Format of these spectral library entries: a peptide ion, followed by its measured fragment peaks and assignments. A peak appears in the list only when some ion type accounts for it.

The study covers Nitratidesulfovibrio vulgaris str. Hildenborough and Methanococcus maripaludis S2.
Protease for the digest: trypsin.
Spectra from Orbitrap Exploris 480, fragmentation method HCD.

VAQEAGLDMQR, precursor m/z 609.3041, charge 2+
101.071 32 Q immonium
129.066 2 int(AG)
143.118 22 a2
171.113 24 b2
175.120 12 y1
200.104 17 int(AQ)
230.114 5 int(QE-CO)
240.100 5 int(QE-H2O)
258.109 17 int(QE)
271.178 3 a3
299.172 20 b3
303.179 6 y2
311.135 3 int(AQE-H2O)
329.146 16 int(AQE)
395.702 4 y7^2
411.187 2 b4-NH3
428.220 8 b4
434.220 28 y3
471.257 2 a5
482.226 3 b5-NH3
499.255 3 b5
515.245 54 y9-H2O^2
524.251 5 y9^2
532.222 3 y4-NH3
549.247 40 y4
662.332 18 y5
719.353 94 y6
773.364 2 y7-NH3
790.391 100 y7
901.427 8 y8-H2O
919.434 83 y8
1029.486 2 y9-H2O
1030.467 20 y9-NH3
1047.495 22 y9
1118.530 16 y10
Estimated confidence: almost certain, 99%

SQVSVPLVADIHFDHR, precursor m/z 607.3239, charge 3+
101.072 5 Q immonium
120.081 7 F immonium
159.114 4 int(VS-CO)
175.120 10 y1
183.150 15 int(PL-CO)
187.108 7 int(VS)
199.072 8 b2-NH3
211.145 22 int(PL)
216.099 84 b2
298.142 5 b3-NH3
310.213 13 int(VPL)
312.179 56 y2
315.168 12 b3
381.252 4 int(PLVA)
384.189 14 b4-H2O
402.199 4 b4
427.206 5 y3
483.256 4 b5-H2O
496.276 14 int(PLVAD)
505.745 5 y8^2
555.279 18 y9^2
574.275 10 y4
611.821 7 y10^2
651.341 6 y11-H2O^2
660.349 100 y11^2
688.377 15 b13-H2O^2
709.879 7 y12^2
711.337 18 y5
753.404 7 y13^2
802.929 11 y14^2
824.418 16 y6
939.446 17 y7
1010.483 36 y8
1109.555 22 y9
1222.628 9 y10
1319.688 17 y11
Estimated confidence: almost certain, 99%

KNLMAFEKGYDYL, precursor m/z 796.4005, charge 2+
101.107 17 a1
120.081 27 F immonium
136.076 100 Y immonium
226.119 39 b2-NH3
228.134 16 int(NL)
243.144 30 b2
251.103 26 int(YD-CO)
279.099 22 int(YD)
295.166 38 y2
336.119 17 int(GYD)
338.219 19 b3-H2O
339.204 21 b3-NH3
356.231 37 b3
487.273 33 b4
558.308 32 b5
591.799 18 b10^2
649.318 73 b11^2
705.384 25 b6
730.849 26 b12^2
758.372 58 y6
787.404 28 parent-H2O^2
787.891 37 parent-NH3^2
834.420 33 b7
887.414 26 y7
962.517 27 b8
1019.536 19 b9
1034.484 53 y8
1105.517 68 y9
1182.595 26 b10
1236.570 44 y10
1297.620 32 b11
1349.647 37 y11
1463.690 29 y12
Estimated confidence: almost certain, 99%